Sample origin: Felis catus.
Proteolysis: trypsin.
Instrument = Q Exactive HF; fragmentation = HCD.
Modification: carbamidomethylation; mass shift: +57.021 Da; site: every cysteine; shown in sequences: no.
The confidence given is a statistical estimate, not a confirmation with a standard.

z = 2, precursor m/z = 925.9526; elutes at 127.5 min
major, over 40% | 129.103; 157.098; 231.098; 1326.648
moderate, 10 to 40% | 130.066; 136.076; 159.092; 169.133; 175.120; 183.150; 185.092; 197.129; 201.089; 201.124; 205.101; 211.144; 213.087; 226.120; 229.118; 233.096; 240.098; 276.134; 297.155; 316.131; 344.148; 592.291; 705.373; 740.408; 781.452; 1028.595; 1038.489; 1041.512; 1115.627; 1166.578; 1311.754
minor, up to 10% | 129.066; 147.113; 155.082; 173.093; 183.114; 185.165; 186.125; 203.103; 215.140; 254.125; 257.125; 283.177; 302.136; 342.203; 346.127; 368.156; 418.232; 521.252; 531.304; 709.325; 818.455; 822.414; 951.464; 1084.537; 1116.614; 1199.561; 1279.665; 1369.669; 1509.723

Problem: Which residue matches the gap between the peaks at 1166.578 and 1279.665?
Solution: The separation is 113.087, consistent with leucine or isoleucine (L/I) at residue mass 113.084.

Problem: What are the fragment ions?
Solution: 1038.489 -> y9, 201.124 -> a2, 175.120 -> y1, 229.118 -> b2, 1166.578 -> y10, 709.325 -> y6, 1509.723 -> y13, 1279.665 -> y11, 951.464 -> y8, 822.414 -> y7, 342.203 -> b3

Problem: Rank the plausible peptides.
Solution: DLIDDLKSELSGNFER 0.99

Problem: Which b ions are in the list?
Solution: b2 and b3.

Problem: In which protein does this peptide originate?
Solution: Annexin (ANXA5, A0ABI7ZFW7), residues 84 to 99.

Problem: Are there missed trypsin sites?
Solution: It contains 1, located after K7.

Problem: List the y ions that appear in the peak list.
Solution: y1, y6, y7, y8, y9, y10, y11 and y13.